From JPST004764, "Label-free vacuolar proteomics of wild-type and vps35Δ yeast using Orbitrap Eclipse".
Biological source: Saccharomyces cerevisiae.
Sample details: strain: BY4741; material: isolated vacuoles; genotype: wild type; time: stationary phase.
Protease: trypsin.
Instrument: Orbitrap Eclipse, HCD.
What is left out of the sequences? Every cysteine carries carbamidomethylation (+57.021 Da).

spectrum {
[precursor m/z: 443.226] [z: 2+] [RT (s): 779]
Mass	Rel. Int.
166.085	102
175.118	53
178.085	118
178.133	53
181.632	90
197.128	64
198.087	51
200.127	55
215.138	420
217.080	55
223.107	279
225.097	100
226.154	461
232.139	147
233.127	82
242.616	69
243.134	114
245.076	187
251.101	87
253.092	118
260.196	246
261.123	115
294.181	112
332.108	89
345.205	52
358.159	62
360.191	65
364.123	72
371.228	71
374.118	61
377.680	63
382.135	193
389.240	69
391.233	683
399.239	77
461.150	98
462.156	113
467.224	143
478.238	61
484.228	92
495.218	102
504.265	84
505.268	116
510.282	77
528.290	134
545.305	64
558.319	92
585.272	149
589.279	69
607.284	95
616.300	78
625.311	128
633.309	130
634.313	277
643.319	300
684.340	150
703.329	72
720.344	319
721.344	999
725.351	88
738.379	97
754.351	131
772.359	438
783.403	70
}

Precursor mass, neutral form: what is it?
884.437 Da = 2 × (m/z − 1.00728).

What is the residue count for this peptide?
It contains 7 residues.

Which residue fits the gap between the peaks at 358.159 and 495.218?
Between the peaks lies a gap of 137.059, matching histidine (H), for which the residue mass is 137.059.

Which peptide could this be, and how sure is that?
LEDHPKF
Estimated probability: 0.99
Other possibilities: none found

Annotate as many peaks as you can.
- 391.23: y3
- 772.36: y6
- 215.14: a2
- 643.32: y5
- 382.14: int. EDH
- 467.22: a4
- 528.29: y4
- 754.35: y6-H2O
- 625.31: y5-H2O
- 243.13: b2
- 294.18: y2
- 495.22: b4
- 166.09: y1
- 510.28: y4-H2O
- 364.12: int. EDH-H2O
- 377.68: y6-H2O²⁺
- 358.16: b3
- 478.24: int. DHPK

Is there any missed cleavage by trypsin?
The missed-cleavage count is 1, with no cut after K6.

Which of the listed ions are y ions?
y1, y2, y3, y4, y5 and y6.

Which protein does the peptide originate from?
Elongation factor 1-alpha (TEF1, P02994), residues 385 to 391.

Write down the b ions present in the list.
b2, b3 and b4.